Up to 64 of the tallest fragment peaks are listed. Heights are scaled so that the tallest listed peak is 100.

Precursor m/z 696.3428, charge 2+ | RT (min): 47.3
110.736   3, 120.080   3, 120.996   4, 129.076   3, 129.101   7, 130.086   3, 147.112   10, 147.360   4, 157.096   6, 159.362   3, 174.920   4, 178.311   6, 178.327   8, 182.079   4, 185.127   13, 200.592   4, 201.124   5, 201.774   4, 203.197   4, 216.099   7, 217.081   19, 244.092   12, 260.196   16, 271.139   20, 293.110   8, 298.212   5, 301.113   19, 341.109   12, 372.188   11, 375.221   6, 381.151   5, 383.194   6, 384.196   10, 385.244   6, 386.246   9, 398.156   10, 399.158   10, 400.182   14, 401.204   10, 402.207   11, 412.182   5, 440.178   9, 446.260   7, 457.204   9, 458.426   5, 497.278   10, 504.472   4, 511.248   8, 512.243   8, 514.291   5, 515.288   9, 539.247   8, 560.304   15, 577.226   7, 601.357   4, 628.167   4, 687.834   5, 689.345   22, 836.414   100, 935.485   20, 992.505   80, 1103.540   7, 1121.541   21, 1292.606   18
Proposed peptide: VGNEGVFENADIK
Estimated probability: 0.99
Chemical formula: C60H94N16O22
Theoretical neutral mass: 1390.6729 Da
Precursor mass error: -1.3 ppm
Backbone bonds with an ion: 12 of 12
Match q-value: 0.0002
Residues the ladder does not order: none
Ions assigned: y_1 at 147.112, y_2 at 260.196, y_3 at 375.221, y_4 at 446.260, y_5 at 560.304, y_6 at 689.345, y_7 at 836.414, y_8 at 935.485, y_9 at 992.505, y_10 at 1121.541, y_12 at 1292.606, b_2 at 157.096, b_3 at 271.139, b_4 at 400.182, b_5 at 457.204, y_1-NH3 at 130.086, y_10-H2O at 1103.540, b_5-NH3 at 440.178, b_6-NH3 at 539.247, a_2 at 129.101, a_4 at 372.188, precursor-NH3++ at 687.834, int NE-CO at 216.099, int NE at 244.092, int GNE at 301.113, F immonium at 120.080

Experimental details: The study's record names Yarrowia lipolytica and Rhodotorula toruloides. The proteins had been digested by trypsin. How were the ions fragmented? By HCD.